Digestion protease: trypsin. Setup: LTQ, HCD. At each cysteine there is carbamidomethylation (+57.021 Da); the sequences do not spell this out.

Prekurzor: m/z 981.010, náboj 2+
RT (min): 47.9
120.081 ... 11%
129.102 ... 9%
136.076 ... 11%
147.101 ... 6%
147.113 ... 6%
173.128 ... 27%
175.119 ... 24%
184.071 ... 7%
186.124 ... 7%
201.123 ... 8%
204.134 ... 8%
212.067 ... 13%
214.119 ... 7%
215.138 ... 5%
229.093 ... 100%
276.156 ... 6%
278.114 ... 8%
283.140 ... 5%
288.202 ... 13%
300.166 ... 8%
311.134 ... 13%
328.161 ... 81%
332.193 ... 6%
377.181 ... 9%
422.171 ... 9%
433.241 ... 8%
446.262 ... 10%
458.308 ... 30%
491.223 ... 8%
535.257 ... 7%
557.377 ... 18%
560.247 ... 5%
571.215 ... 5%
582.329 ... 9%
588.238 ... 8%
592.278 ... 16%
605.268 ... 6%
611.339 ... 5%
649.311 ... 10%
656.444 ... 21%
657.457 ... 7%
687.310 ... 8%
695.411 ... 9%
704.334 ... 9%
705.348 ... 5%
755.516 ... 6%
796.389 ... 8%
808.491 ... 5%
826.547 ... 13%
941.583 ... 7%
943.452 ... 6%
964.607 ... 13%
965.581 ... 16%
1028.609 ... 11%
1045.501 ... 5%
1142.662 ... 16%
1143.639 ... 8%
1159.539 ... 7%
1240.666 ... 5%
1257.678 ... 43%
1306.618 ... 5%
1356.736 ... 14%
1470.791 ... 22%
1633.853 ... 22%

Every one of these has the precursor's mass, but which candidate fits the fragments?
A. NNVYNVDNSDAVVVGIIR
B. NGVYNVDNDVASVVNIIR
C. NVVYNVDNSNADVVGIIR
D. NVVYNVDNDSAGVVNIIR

A
Tally of matched b and y ions: 19 for A, 2 for B, 6 for C and 3 for D.

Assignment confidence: 99%
Fragment ions: y1 +R (175.119); y2 +I (288.202); y4 +GI (458.308); y5 +V (557.377); y6 +V (656.444); y7 +V (755.516); y8 +A (826.547); y9 +D (941.583); y10 +S (1028.609); y11 +N (1142.662); y12 +D (1257.678); y13 +V (1356.736); y14 +N (1470.791); y15 +Y (1633.853); b2 +NN (229.093); b3 +V (328.161); b4 +Y (491.223); b5 +N (605.268); b6 +V (704.334); b2-NH3 (212.067); b3-NH3 (311.134); b5-NH3 (588.238); b6-NH3 (687.310); a3 (300.166); internal NV-CO (186.124); internal NV (214.119); internal YN (278.114); internal NVY (377.181); immonium Y (136.076)